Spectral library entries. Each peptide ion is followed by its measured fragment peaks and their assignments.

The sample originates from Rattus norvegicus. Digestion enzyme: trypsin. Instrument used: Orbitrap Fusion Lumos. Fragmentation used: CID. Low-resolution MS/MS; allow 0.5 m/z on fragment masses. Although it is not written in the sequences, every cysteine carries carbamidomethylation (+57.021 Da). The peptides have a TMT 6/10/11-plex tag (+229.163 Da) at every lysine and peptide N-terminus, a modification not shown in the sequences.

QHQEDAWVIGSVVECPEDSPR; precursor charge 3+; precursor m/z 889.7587
359.27 41 y3
446.75 56
469.84 47 b6++
474.22 49 y4
548.98 40
560.85 78
563.11 127 b7++
612.61 307 b8++
613.43 40
668.79 80
669.44 192
697.39 75 b10++
698.04 202
700.34 240 y6
701.34 112 y6 13C
702.43 87
722.96 34 y13++
732.20 272
733.00 81
735.07 37
741.16 117 b11++
764.16 48
776.16 46
777.02 52
781.76 999
782.49 323
790.70 120 b12++
792.58 39
795.81 56
801.86 51
829.51 85
835.39 51
840.29 537 b13++
841.15 209
858.80 65
860.36 293 y7
861.40 210
862.39 72
868.83 77
878.27 48
904.84 342 b14++
905.53 89
939.55 34
971.16 56
984.88 458 b15++
985.60 213
989.45 220 y8
990.42 175 y8 13C
991.42 53
1088.50 390 y9
1089.53 404
1090.53 117
1098.13 56
1155.76 214 y20++
1187.63 40 y10
1189.86 43
1199.00 136 b19++
1199.70 106
1223.65 40 b8
1224.67 47
1275.62 36
1306.84 37
1331.68 54 y12
1332.66 80
Match confidence: 99%

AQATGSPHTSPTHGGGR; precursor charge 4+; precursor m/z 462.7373
242.25 147 y5++
278.09 32
301.23 43 b1
320.73 38
330.31 59
336.37 82 y10+++
341.33 53
346.18 331 y4
347.20 70
348.99 40
362.54 171
368.71 386 y11+++
384.73 49 y8++
391.69 36
409.31 35
410.83 51
416.34 32
422.01 67
427.01 215
427.70 131
429.24 49 b2
430.53 64
435.25 132 y9++
441.60 261
442.56 92
443.27 44
444.95 663
446.07 298
447.28 116
449.42 121
451.88 33
453.91 999
454.89 73
456.83 137
458.30 552 precursor-H2O++++
480.91 138
483.21 54
486.61 99
489.54 38
490.24 63
492.48 107
494.85 74
495.80 177
500.24 72 b3
501.68 102
503.84 77 y10++
514.62 35
543.56 49
552.52 191 y11++
564.78 34
584.48 68
615.01 32
616.06 37
624.53 82
652.37 41
658.42 53 b5
661.26 48
665.61 110
674.53 210 b12-H2O++ or y14++
675.37 68
683.52 163 b12++
727.45 49
745.39 114 b6
746.38 44 b6 13C
Match confidence: 99%

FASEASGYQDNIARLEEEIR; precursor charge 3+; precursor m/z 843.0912
288.19 115 y2
377.20 85 b1
621.97 305 y10++
641.51 79
642.15 87
655.17 412
680.33 79
720.25 89
729.18 76
733.31 72
734.41 87
739.24 87
750.85 111
757.06 106 b12++
758.29 79
760.43 199
762.33 78
766.25 74
775.06 77
775.91 77
777.72 267
781.86 135
785.41 130
786.66 108
788.40 89 y6
793.37 108
795.35 80
798.36 114
800.84 92
802.18 87
803.31 93
807.44 117
810.84 175
812.10 77
813.05 95
814.40 116
816.35 219
821.71 190
824.54 238
825.23 430 y13++
826.37 190
827.61 185
828.90 187
831.03 215
833.89 173
890.69 74
923.79 100
932.74 166 y16++
955.53 80
985.11 74
991.51 380 b16++
996.84 85 y17++
1040.38 137 y18++
1047.20 130 b17-H2O++
1056.22 323 b17++
1076.08 284 y19++
1085.69 97
1106.58 88
1120.70 999 b18++
1121.66 175
1149.82 171
1185.04 91
1186.12 487
1285.59 210 b10
Match confidence: 99%

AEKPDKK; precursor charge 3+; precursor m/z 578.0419
230.23 86
367.27 401 y2++
376.21 49 y1
380.23 25
394.27 42 b3++
430.23 80 b2
433.20 20
435.10 84 y5+++
438.35 34
442.80 17
458.76 18
470.10 17
473.45 81 y4++
495.51 18
500.21 371 b5++
500.89 108
501.86 32
504.28 18
520.50 27
523.25 17
524.32 38
525.90 176
526.67 48
536.98 72
544.68 24
546.00 614
556.61 38
559.46 22
564.03 23
568.93 123
572.01 118 precursor-H2O+++
652.00 125 y5++
678.83 24 b6++
687.78 43
708.56 29
709.81 24
711.49 32
716.14 35
716.87 41
722.46 24
732.51 27
733.52 208 y2
734.45 36 y2 13C
751.37 21
752.02 107
752.77 17
770.37 31 b3-NH3
779.18 225
780.15 83
780.99 26
787.72 999
788.48 701
789.19 731
790.21 75
802.93 32
803.69 20
842.45 30
843.45 20
856.52 24
945.63 47 y4
998.60 22
999.53 200 b5
1000.57 54 b5 13C
1420.00 21
Match confidence: 98%